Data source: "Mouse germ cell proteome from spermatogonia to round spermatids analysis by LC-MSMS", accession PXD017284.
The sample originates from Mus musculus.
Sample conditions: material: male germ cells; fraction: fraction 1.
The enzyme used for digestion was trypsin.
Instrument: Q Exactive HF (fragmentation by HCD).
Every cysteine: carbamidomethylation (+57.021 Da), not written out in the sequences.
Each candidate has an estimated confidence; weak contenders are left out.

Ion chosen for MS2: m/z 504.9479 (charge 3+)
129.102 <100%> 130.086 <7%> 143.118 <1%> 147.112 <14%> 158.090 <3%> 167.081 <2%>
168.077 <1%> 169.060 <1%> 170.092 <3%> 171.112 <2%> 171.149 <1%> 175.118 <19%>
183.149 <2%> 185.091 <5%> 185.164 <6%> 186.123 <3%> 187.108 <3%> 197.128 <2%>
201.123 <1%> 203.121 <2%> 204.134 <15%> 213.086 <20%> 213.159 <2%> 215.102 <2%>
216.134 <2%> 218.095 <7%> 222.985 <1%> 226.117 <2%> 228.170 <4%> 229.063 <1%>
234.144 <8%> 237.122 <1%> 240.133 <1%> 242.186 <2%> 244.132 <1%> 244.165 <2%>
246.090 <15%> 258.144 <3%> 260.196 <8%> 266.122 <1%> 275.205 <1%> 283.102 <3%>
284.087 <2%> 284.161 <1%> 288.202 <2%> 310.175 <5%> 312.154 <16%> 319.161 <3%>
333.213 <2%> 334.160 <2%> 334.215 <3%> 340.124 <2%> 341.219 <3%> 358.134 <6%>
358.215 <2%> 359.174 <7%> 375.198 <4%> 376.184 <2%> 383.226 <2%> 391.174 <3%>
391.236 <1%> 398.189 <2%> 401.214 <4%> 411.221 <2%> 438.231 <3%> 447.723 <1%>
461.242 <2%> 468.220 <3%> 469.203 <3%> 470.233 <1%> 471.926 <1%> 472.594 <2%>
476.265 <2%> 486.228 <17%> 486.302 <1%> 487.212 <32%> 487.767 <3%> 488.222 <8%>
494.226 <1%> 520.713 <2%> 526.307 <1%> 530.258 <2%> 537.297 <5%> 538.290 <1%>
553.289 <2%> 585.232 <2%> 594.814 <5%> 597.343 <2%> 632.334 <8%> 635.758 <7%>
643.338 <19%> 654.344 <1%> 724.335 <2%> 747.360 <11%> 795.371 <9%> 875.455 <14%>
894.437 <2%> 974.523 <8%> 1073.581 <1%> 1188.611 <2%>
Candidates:
1. VKPDVVKDKEAER	confident, 99%
Formula: C65H113N19O22
Calculated mass: 1511.8308 Da
Precursor error: -5.9 ppm
Matched intensity: 33%
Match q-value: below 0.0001
Source protein: RRP15-like protein (Rrp15, Q9CYX7)
Position in protein: 148-160
Protein's organism: Mus musculus
Ion assignments:
m/z 175.118: y1
m/z 375.198: y3
m/z 632.334: y5
m/z 747.360: y6
m/z 875.455: y7
m/z 438.231: y7++
m/z 974.523: y8
m/z 487.767: y8++
m/z 1073.581: y9
m/z 537.297: y9++
m/z 1188.611: y10
m/z 594.814: y10++
m/z 643.338: y11++
m/z 471.926: y12+++
m/z 228.170: b2
m/z 158.090: y1-NH3
m/z 486.228: y4-H2O
m/z 487.212: y4-NH3
m/z 312.154: PDV internal
m/z 411.221: PDVV internal
m/z 654.344: PDVVKD internal